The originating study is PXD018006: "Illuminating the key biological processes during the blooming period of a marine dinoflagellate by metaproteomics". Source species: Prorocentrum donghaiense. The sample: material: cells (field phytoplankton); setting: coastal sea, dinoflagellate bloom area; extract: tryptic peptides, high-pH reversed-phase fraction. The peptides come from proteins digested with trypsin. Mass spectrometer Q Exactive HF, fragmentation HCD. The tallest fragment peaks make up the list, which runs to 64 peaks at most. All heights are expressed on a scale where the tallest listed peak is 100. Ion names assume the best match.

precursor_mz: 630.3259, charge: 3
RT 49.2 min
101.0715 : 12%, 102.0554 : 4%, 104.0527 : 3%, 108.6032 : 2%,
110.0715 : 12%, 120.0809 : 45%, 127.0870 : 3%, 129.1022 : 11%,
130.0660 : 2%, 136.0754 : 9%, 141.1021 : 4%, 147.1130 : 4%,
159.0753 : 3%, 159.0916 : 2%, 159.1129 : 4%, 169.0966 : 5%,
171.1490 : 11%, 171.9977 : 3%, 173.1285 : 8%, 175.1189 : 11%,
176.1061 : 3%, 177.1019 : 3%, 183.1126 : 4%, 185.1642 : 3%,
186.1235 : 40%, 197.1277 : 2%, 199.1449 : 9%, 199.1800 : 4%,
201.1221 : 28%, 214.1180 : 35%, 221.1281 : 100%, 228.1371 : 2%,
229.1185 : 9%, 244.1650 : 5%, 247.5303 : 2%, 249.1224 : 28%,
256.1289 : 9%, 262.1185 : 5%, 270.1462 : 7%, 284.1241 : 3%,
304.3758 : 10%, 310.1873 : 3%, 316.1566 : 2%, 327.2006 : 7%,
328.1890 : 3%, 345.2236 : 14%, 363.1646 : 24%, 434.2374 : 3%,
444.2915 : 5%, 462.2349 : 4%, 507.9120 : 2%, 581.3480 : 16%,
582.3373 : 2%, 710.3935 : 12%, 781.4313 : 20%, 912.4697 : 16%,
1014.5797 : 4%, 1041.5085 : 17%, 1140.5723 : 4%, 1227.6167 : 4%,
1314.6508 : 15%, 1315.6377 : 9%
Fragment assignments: {"175.1189": "y1 +R", "345.2236": "y3 +GI", "444.2915": "y4 +V", "581.3480": "y5 +H", "710.3935": "y6 +E", "781.4313": "y7 +A", "912.4697": "y8 +M", "1041.5085": "y9 +E", "1140.5723": "y10 +V", "1227.6167": "y11 +S", "1314.6508": "y12 +S", "249.1224": "b2 +TF", "363.1646": "b3 +N", "462.2349": "b4 +V", "221.1281": "a2", "434.2374": "a4", "173.1285": "IS-CO internal", "183.1126": "IS-H2O internal", "186.1235": "NV-CO internal", "201.1221": "IS internal", "214.1180": "NV internal", "229.1185": "VE internal", "262.1185": "FN internal", "327.2006": "NVI internal", "102.0554": "E immonium", "104.0527": "M immonium", "110.0715": "H immonium", "120.0809": "F immonium"}
Potential peptides:
- TFNVISSVEMAEHVGIR	confident, 99%
Modified residues: none; Elemental formula: C82H133N23O26S; Monoisotopic mass: 1887.9513 Da; Error: +2.4 ppm; Share of listed intensity explained: 75%; Cleavages seen: 14 of 16; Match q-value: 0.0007; Observed mass: 1887.956 Da